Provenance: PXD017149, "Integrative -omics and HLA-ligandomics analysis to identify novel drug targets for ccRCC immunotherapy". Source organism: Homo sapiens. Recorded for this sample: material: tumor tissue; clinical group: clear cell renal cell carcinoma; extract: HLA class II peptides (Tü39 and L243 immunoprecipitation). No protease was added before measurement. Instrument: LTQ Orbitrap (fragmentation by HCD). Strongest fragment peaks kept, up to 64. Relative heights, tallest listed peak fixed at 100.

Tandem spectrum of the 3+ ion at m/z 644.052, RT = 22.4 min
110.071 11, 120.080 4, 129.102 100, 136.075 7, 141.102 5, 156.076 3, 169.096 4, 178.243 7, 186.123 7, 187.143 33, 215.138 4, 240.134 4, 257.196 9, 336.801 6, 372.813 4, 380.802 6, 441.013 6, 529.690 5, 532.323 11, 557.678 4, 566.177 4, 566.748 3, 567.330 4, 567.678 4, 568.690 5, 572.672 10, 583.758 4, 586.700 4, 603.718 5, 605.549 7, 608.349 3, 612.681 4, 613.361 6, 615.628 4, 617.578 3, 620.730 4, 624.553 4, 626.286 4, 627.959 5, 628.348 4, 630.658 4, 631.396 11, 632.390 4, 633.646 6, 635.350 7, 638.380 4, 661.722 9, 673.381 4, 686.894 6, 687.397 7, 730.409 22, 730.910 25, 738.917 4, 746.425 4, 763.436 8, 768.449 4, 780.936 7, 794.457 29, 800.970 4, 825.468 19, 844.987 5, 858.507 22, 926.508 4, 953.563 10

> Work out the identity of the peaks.
imm(H) 110.07, imm(F) 120.08, a(2) 187.14, b(2) 215.14, y(4) 532.32, y(15)+++ 572.67, y(11)++ 613.36, y(5) 631.40, y(12)++ 686.89, y(12)++ iso1 687.40, y(13)++ 730.41, y(13)++ iso1 730.91, y(6) 768.45, y(14)++ 794.46, y(7) 825.47, y(15)++ 858.51, y(8) 953.56

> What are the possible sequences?
TIKKSFSGKKGHVLFRP, near certain, 99%